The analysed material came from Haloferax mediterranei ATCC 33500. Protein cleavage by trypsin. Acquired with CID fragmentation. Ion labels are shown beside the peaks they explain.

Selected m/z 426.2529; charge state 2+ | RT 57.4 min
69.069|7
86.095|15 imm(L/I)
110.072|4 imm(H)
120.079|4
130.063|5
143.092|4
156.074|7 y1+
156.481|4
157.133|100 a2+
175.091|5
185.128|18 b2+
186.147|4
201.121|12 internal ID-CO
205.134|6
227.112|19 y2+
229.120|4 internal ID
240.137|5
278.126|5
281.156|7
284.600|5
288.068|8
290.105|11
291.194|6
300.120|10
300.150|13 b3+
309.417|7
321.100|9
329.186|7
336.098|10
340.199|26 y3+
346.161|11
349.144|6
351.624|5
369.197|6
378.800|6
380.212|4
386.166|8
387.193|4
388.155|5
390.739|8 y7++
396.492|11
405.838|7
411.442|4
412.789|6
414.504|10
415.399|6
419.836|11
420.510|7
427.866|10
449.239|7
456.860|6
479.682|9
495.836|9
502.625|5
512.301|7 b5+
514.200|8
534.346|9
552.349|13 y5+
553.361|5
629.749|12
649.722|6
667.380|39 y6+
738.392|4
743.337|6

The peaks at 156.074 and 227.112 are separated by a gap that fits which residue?
The match is alanine (A): gap 71.038, residue mass 71.037.

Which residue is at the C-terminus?
Histidine [H].

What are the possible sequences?
AIDLVIAH - very strong

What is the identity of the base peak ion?
You are looking at a2+ at m/z 157.133, which corresponds to the first 2 residues (AI), charge 1+, minus CO.

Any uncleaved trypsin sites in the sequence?
There are none.

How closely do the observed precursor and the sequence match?
The theoretical value, m/z 426.2529, yields a relative error of 0.0 ppm.